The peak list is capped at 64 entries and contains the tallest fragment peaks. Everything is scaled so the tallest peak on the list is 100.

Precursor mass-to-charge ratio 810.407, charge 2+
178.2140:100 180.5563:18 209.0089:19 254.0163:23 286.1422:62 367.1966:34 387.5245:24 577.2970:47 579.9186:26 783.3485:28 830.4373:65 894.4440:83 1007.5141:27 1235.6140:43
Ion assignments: b3 286.1422; b4-H2O 367.1966; y6 577.2970; y9-CH4SO 830.4373; y9 894.4440; y10 1007.5141; y12 1235.6140
Match: GDLVNNLGM(ox)IANSGTK
Probability correct: 90%
PTMs: oxidation on M9 | Molecular formula: C66H114N20O25S | Share of listed intensity explained: 60% | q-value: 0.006 | Order not shown by the fragments: G1-L3, G8-I10, A11-K16

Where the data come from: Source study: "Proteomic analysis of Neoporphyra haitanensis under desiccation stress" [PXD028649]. organism=Pyropia haitanensis. Freeze-dried thalli lysed in SDT buffer, acetone-precipitated, trypsin-digested, desalted; peptides fractionated and analysed by nano-LC (Easy-nLC 1200, PepMap C18) MS/MS on an Orbitrap Fusion Lumos; label-free quantification. Sample details: material: thalli; treatment: hydrated (control). The proteins were cleaved with trypsin. Spectra were recorded on Orbitrap Fusion Lumos using HCD fragmentation.